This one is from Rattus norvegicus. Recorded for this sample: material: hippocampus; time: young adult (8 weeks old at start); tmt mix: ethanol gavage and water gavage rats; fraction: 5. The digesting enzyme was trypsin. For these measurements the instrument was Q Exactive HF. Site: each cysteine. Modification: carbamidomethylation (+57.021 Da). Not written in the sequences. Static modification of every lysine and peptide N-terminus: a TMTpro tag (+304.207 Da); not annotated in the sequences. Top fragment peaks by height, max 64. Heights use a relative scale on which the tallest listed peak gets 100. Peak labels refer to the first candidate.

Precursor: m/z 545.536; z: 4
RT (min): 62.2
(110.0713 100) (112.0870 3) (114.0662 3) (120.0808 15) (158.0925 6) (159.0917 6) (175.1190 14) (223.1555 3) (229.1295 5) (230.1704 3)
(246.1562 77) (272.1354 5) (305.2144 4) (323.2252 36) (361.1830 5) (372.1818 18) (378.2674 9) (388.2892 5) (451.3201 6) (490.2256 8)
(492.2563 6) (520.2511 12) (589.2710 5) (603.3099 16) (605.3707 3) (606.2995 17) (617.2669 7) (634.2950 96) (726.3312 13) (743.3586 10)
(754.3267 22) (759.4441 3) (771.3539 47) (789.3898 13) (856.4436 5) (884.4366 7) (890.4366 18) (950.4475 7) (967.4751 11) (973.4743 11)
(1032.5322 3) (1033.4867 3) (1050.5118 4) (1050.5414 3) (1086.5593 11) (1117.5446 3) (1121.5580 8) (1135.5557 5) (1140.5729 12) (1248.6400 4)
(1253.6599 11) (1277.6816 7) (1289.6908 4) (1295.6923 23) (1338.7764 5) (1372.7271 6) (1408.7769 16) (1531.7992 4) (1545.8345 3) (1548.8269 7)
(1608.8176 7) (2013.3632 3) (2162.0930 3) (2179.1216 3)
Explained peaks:
ion	m/z
y1	175.1190
y2	246.1562
y3	361.1830
y4	490.2256
y5	603.3099
y6	789.3898
y7	890.4366
b8	1289.6908
y1-NH3	158.0925
y2-NH3	229.1295
y8-H2O	973.4743
y9-H2O	1086.5593
y12-NH3++	743.3586
b9-H2O	1372.7271
precursor	2179.1216
imm(H)	110.0713
imm(R-NH3)	112.0870
imm(F)	120.0808
imm(W)	159.0917
cleaved tag	305.2144
Candidate: RDTFNHLTTWLEDAR
Match confidence: 99%
Mods: only the fixed ones
Molecular formula: C90[13C]7H148N26[15N]2O29
Theoretical neutral mass: 2178.1143 Da
Backbone bonds with an ion: 7 of 14
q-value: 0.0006
Observed mass: 2178.115 Da